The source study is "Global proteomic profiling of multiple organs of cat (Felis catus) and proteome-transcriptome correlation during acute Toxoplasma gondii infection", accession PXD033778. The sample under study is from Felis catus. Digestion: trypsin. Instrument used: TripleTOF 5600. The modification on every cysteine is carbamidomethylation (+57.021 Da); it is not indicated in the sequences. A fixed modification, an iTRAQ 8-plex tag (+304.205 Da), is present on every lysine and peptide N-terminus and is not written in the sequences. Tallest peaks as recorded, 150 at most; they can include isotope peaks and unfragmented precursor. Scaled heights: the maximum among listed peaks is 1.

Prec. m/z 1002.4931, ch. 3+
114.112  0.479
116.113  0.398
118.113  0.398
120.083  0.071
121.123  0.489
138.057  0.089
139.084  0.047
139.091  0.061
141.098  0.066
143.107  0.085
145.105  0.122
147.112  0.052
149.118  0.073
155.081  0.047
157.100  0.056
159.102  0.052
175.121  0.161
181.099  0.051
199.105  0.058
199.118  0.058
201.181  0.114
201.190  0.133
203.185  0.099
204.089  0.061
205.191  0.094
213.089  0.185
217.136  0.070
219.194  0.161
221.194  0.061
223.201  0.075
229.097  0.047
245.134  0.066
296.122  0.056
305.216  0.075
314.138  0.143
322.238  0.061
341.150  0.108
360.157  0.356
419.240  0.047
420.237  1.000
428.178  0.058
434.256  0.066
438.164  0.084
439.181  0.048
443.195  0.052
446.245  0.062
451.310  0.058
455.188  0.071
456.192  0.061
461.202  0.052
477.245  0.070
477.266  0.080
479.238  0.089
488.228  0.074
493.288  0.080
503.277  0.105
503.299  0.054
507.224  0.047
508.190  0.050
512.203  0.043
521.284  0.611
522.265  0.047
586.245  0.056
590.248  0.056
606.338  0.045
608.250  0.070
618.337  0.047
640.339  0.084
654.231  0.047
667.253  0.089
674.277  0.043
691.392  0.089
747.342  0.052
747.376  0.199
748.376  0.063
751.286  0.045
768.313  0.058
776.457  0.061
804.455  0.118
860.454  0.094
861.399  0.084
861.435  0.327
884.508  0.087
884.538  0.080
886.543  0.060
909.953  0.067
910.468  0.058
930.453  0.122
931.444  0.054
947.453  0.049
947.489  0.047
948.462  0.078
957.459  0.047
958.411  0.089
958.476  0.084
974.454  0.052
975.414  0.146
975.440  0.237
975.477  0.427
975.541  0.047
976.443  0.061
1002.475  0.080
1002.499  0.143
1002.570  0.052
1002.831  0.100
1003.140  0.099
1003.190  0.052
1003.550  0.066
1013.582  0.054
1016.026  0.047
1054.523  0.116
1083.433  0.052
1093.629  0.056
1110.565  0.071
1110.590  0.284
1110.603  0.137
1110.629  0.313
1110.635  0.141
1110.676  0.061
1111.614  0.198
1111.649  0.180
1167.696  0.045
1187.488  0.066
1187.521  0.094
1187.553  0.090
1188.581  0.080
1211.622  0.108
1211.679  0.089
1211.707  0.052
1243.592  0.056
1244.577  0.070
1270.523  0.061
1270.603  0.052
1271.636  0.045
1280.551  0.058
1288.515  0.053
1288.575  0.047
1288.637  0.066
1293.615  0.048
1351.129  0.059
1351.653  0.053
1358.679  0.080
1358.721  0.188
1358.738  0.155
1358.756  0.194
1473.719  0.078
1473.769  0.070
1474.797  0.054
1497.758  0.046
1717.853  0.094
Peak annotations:
b1: 420.237
b2: 521.284
reporter ion: 114.112
b6: 975.477
reporter ion: 118.113
reporter ion: 116.113
internal PFD: 360.157
b5: 861.435
y6: 1110.629
b4: 747.376
y1: 175.121
y8: 1358.738
p^3: 1002.499
internal PDT: 314.138
b7-18: 1054.523
b2-18: 503.277
p^3+i: 1002.831
y11: 1717.853
b8: 1187.553
y7: 1211.679
y13-18^2: 958.476
a2: 493.288
y4: 884.538
intact tag: 305.216
internal PENN: 455.188
y9: 1473.769
y12^2: 909.953
y4-17^2: 434.256
b4+i: 748.376
internal NPDT: 428.178
y5: 1013.582
internal DTPF: 461.202
b9-18: 1270.603
y19^2: 1293.615
b3: 618.337
internal PFDF: 507.224
b6-18: 957.459
y14^2: 1016.026
b9: 1288.575
y7^2: 606.338
Proposed peptide: DTPENNPDTPFDFTPENYKR - near certain
Modifications: only the fixed ones | Precursor mass error: -3.0 ppm | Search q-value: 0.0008 | Organism: Felis catus | Measured neutral mass: 3004.457 Da